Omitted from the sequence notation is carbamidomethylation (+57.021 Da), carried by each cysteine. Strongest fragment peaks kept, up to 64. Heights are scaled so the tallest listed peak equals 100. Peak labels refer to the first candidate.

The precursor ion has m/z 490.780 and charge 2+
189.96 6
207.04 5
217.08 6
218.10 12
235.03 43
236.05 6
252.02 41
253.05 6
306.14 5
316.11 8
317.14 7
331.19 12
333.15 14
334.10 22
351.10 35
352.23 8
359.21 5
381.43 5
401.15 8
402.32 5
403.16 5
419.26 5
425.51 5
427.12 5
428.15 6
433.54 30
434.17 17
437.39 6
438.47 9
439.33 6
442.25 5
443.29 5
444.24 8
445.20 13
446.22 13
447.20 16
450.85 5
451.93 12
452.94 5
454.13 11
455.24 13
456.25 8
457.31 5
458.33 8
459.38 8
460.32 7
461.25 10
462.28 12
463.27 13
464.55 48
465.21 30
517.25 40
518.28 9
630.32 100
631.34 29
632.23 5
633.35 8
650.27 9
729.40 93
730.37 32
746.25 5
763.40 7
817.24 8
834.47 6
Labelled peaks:
* 218.10 = y2+
* 235.03 = b2-NH3+
* 252.02 = b2+
* 331.19 = y3+
* 333.15 = b3-H2O+
* 334.10 = b3-NH3+
* 351.10 = b3+
* 352.23 = b3+ isotope
* 434.17 = y8++
* 442.25 = y4-H2O+
* 443.29 = y4-NH3+
* 447.20 = b4-NH3+
* 517.25 = y5+
* 518.28 = y5+ isotope
* 630.32 = y6+
* 631.34 = y6+ isotope
* 633.35 = b6-NH3+
* 650.27 = b6+
* 729.40 = y7+
* 730.37 = y7+ isotope
* 746.25 = b7-NH3+
* 763.40 = b7+
* 834.47 = b8+
Candidate peptides:
1. NHVLGEIAK [almost certain, 99%]
Explained intensity: 59%; Bond coverage: 7 of 8; From protein: 9,11-endoperoxide prostaglandin H2 reductase (Tc00.1047053511287.49, Q4DJ07); Position in protein: 202-210; Taxon: Trypanosoma cruzi; Precursor neutral mass: 979.545 Da; Residues the ladder does not order: G5-E6

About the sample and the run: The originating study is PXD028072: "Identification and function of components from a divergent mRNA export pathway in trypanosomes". The sample comes from Trypanosoma cruzi Dm28c. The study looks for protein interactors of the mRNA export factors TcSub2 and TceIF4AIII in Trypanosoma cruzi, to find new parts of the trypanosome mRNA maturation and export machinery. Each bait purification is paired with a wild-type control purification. The sample: strain: Dm28c; genotype: wild type. Enzymatic digestion was performed using trypsin. Tandem mass spectra were obtained on LTQ Orbitrap XL ETD. MS2 resolution: low (0.5 m/z tolerance).